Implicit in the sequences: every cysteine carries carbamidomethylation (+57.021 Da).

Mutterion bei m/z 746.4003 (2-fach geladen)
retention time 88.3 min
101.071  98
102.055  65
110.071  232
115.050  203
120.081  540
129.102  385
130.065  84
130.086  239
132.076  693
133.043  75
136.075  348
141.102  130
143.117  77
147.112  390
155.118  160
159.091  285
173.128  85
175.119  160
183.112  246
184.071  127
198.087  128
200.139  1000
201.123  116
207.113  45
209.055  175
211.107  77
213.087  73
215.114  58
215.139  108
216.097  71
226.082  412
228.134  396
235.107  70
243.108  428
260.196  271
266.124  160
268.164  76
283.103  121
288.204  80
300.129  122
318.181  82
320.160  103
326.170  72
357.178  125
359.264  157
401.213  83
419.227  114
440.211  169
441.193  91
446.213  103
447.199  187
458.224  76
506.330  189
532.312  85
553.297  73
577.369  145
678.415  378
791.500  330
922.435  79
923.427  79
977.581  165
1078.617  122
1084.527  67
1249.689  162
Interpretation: NQGNTWLTAFVLK
Confidence in the match: very strong, 99%
Molecular formula: C69H106N18O19 | Calculated mass: 1490.7882 Da | Error: -1.4 ppm | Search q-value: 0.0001 | Order not fixed by the main ion series: N1-Q2
Fragment ions: 101.071 imm(Q) | 120.081 imm(F) | 129.102 y1-H2O | 130.086 y1-NH3 | 147.112 y1 | 159.091 imm(W) | 215.114 a2 | 226.082 b2-NH3 | 243.108 b2 | 260.196 y2 | 283.103 b3-NH3 | 300.129 b3 | 318.181 AFV internal | 320.160 TAF internal | 359.264 y3 | 419.227 TAFV internal | 506.330 y4 | 577.369 y5 | 678.415 y6 | 791.500 y7 | 977.581 y8 | 1078.617 y9 | 1249.689 y11

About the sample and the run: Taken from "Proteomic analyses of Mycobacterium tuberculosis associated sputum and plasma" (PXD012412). Species listed for the study: Mycobacterium tuberculosis and Homo sapiens. Protease used: trypsin. MS2 spectra: HCD, acquired on Q Exactive.